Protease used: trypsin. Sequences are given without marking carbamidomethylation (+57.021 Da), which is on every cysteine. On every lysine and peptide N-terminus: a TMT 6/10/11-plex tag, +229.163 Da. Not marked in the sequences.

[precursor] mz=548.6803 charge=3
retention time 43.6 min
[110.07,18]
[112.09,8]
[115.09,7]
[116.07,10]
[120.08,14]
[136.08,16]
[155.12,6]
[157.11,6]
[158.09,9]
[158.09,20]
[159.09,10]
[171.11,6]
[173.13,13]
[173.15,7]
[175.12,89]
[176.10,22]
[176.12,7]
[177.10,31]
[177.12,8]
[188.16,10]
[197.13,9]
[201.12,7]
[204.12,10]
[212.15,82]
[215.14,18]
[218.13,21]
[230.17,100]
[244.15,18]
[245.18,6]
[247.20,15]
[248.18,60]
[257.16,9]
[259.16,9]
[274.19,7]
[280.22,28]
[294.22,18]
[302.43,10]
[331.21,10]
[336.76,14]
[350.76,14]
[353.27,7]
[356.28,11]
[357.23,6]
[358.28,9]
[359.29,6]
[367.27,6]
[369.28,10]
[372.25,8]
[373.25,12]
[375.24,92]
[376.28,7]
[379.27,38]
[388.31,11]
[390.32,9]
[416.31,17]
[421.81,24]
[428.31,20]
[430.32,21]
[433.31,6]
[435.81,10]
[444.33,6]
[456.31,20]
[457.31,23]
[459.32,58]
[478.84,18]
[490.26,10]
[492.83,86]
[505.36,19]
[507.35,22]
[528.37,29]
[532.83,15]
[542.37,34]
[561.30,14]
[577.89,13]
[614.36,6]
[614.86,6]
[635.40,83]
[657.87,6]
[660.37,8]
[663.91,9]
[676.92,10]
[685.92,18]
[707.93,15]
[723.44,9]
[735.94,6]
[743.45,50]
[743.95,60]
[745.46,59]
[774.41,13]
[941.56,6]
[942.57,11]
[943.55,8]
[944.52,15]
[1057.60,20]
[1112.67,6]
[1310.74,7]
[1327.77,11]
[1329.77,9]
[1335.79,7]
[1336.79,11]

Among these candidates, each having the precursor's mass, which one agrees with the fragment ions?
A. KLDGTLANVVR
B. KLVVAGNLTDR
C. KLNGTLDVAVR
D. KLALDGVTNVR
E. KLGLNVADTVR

Choice E (KLGLNVADTVR). Looking at matched b and y ions, we get 9 for A, 5 for B, 7 for C, 7 for D and 18 for E.

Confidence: 99%
Annotated peaks:
175.12,y1
274.19,y2
375.24,y3
490.26,y4
561.30,y5
660.37,y6
774.41,y7
944.52,y9
1057.60,y10
294.22,b1(2+)
350.76,b2(2+)
379.27,b3(2+)
435.81,b4(2+)
492.83,b5(2+)
542.37,b6(2+)
577.89,b7(2+)
635.40,b8(2+)
685.92,b9(2+)
157.11,y1-H2O
158.09,y1-NH3
257.16,y2-NH3
357.23,y3-H2O
676.92,b9-H2O(2+)
112.09,imm. R-NH3
230.17,whole tag